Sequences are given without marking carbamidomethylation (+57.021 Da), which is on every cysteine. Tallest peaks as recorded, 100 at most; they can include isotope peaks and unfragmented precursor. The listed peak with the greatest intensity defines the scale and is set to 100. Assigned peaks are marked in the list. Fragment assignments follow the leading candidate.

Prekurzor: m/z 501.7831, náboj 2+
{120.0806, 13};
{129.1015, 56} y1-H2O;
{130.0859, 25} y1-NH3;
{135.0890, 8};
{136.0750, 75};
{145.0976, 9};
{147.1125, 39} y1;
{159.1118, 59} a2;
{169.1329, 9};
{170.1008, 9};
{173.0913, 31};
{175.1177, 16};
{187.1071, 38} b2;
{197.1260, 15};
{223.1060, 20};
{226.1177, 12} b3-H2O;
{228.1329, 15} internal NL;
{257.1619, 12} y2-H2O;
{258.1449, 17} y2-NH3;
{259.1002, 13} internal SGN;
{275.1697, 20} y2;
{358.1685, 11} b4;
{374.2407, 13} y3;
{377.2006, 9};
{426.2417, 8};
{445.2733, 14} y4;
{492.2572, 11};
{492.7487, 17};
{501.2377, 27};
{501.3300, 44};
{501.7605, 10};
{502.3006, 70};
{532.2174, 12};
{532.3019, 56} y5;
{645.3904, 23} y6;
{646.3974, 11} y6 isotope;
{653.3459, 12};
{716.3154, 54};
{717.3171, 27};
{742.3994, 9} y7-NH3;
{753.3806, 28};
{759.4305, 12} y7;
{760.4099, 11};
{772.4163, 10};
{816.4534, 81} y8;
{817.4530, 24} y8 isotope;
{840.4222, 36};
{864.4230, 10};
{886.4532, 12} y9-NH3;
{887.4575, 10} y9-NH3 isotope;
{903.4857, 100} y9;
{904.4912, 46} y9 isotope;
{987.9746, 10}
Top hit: VSGNLSAVQK (prob. 99%)
Modifications: none; Share of listed intensity explained: 54%; Cleavages seen: 9 of 9; Protein: WW domain-containing protein tag-325 (tag-325, P46941); Organism: Caenorhabditis elegans; Residues the ladder does not order: none

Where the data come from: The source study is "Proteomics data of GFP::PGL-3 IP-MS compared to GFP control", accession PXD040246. The biological source of the sample is Caenorhabditis elegans. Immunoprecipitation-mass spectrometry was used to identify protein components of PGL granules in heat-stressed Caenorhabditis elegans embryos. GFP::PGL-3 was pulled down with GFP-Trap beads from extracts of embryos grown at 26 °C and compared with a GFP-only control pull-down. Recorded for this sample: material: embryos; treatment: heat stress (26 °C); extract: GFP-Trap immunoprecipitation. Proteolysis: trypsin. The measurements used Orbitrap Exploris 480 as the mass spectrometer and HCD for fragmentation.